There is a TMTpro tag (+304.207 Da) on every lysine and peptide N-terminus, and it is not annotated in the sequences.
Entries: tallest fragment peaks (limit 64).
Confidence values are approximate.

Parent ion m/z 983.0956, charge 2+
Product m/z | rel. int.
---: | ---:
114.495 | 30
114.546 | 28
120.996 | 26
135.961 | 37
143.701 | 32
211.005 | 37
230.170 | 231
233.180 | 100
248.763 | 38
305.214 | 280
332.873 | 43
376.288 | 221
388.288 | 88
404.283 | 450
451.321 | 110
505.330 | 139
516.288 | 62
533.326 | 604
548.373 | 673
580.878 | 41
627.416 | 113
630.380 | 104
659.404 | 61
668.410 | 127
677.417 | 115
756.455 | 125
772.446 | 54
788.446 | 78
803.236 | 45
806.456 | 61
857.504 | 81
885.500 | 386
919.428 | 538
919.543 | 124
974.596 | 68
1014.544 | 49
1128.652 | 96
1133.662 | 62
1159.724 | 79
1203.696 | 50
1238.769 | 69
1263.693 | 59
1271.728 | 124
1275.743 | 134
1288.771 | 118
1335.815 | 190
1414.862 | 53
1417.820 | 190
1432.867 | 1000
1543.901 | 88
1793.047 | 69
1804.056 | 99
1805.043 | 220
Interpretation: VEPPKEEPK (confidence 0.99)
Mods: only the fixed ones
Calculated monoisotopic mass: 1964.1764 Da
Share of listed intensity explained: 68%
Bonds covered: 8 of 8
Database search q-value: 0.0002
Precursor neutral mass: 1964.177 Da
Order not fixed by the main ion series: none
Fragment ions:
305.214,cleaved tag
376.288,a(1)
404.283,b(1)
451.321,y(1)
505.330,a(2)
533.326,b(2)
548.373,y(2)
627.416,internal PPK
630.380,b(3)
659.404,y(3)-H2O
668.410,y(6)^2+
677.417,y(3)
756.455,internal EPPK
772.446,y(8)-H2O^2+
788.446,y(4)-H2O
806.456,y(4)
885.500,internal PPKEE
1159.724,b(5)
1238.769,y(5)
1288.771,b(6)
1335.815,y(6)
1414.862,y(7)-H2O
1417.820,b(7)
1432.867,y(7)
1543.901,y(8)-H2O

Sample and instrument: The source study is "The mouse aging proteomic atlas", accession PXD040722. Source organism: Mus musculus. Sample conditions: strain: C57BL/6J; genotype: wild type; mixed in run: ages 6, 15, 24 and 30 months. Enzyme: trypsin. Instrument | Orbitrap Fusion Lumos.